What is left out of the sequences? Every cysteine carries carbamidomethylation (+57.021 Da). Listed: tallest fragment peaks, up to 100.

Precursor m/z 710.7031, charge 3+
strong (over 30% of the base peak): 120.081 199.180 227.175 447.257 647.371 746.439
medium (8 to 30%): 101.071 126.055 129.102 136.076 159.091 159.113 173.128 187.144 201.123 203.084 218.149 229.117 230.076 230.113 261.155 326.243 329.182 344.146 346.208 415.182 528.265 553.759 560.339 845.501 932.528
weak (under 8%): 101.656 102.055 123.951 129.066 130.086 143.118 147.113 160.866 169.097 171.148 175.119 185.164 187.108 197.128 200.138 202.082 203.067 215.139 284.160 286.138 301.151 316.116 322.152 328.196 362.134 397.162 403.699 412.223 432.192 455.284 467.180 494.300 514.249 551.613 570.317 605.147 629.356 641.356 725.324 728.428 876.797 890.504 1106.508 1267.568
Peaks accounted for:
147.113  y1 +K
218.149  y2 +A
346.208  y3 +Q
447.257  y4 +T
560.339  y5 +L
647.371  y6 +S
746.439  y7 +V
845.501  y8 +V
932.528  y9 +S
227.175  b2 +LI
326.243  b3 +V
455.284  b4 +E
570.317  b5 +D
641.356  b6 +A
129.102  y1-H2O
130.086  y1-NH3
200.138  y2-H2O
201.123  y2-NH3
328.196  y3-H2O
329.182  y3-NH3
629.356  y6-H2O
728.428  y7-H2O
1267.568  b12-H2O
199.180  a2
159.113  int. SV-CO
169.097  int. SV-H2O
187.108  int. SV
187.144  int. LT-CO
197.128  int. LT-H2O
202.082  int. NS
215.139  int. LT
229.117  int. VE
230.076  int. ND
230.113  int. TQ
286.138  int. DAV
301.151  int. NSV
316.116  int. EDA
344.146  int. VED
415.182  int. VEDA
101.071  Imm-Q
102.055  Imm-E
Best hit: LIVEDAVNDDNSVVSLTQAK
Confidence: 99%
Chemical formula: C90H152N24O35 | Mass error: +1.1 ppm | Bonds covered: 14 of 19 | Measured neutral mass: 2129.087 Da | Order not shown by the fragments: V7-N11

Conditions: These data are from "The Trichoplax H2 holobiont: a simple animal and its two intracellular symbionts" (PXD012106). Organism of origin: Trichoplax sp. H2. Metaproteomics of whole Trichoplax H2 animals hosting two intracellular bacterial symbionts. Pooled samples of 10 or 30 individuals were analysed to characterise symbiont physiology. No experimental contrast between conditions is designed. Proteolytic enzyme: trypsin. Mass spectrometer Q Exactive, fragmentation HCD.